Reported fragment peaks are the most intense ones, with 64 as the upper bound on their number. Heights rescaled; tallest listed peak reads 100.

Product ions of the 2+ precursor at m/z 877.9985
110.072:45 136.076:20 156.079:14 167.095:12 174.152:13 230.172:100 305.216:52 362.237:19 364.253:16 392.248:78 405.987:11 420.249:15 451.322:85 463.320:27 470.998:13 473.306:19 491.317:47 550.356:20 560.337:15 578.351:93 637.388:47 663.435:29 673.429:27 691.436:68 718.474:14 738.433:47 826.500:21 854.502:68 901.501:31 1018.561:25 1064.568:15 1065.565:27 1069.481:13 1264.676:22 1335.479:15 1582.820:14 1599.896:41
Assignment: [+304.2071]-SVSLYYTGEK[+304.2071] 99%
Explained intensity: 66%; Bonds covered: 8 of 9; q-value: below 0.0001; Protein: Nucleolin (Ncl, P09405); Residues: 460-469; Order taken from the database: G8-E9
Fragment ions: [(451.322, "y1 +K[+304.2071]"), (637.388, "y3 +GE"), (738.433, "y4 +T"), (901.501, "y5 +Y"), (1064.568, "y6 +Y"), (1264.676, "y8 +SL"), (392.248, "b1 +[+304.2071]-S"), (491.317, "b2 +V"), (578.351, "b3 +S"), (691.436, "b4 +L"), (854.502, "b5 +Y"), (473.306, "b2-H2O"), (560.337, "b3-H2O"), (673.429, "b4-H2O"), (364.253, "a1"), (463.320, "a2"), (550.356, "a3"), (826.500, "a5"), (136.076, "imm Y"), (305.216, "intact tag")]

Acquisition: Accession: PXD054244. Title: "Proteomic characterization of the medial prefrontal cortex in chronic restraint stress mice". Organism of origin: Mus musculus. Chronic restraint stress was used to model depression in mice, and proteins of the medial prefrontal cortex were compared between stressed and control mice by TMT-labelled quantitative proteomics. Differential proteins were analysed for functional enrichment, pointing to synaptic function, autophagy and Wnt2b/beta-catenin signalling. The proteins had been digested by trypsin. What were the spectra measured on? Orbitrap Fusion Lumos.